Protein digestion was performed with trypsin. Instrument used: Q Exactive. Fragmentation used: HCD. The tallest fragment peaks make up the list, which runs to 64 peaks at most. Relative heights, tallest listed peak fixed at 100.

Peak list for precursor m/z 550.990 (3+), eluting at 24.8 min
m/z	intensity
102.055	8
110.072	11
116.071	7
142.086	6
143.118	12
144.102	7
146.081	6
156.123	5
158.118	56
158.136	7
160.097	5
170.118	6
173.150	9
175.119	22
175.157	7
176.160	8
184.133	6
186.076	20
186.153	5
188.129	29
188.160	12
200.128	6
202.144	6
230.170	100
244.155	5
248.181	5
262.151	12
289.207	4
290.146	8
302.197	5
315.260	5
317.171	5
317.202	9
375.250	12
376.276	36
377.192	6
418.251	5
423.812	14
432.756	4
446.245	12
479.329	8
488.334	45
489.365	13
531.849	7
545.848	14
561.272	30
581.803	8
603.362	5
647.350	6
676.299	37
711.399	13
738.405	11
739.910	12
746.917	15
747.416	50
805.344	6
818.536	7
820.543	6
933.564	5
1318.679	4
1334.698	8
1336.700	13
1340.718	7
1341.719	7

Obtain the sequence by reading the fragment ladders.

Charge 3+ and m/z 550.990 put the neutral mass of the precursor at 1649.948 Da.

We read the b series from the N-terminus, starting from a proton (1.007):
b1 317.202: +316.195 = S with the terminal +229.16
b2 446.245: +129.043 = E
b3 561.272: +115.027 = D
b4 676.299: +115.027 = D
b5 805.344: +129.045 = E
From the last b ion to the whole peptide (MH+ - H2O): 827.60 = an unresolved gap

Sequence with mass gaps: (+229.16)-SEDDE[827.60 Da].

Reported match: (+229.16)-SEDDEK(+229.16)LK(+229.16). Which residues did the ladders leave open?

K(+229.16)LK(+229.16) weighs 827.600, for the gap of 827.60.
Peptide mass: 1649.944 Da (calculated).

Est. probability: 99%
Fragment assignments:
102.055: immonium E
230.170: cleaved tag
289.207: a1
317.202: b1
376.276: y1
418.251: a2
423.812: y3++
446.245: b2
479.329: y4-H2O++
488.334: y4++
489.365: y2
545.848: y5++
561.272: b3
581.803: b6++
603.362: y6++
676.299: b4
805.344: b5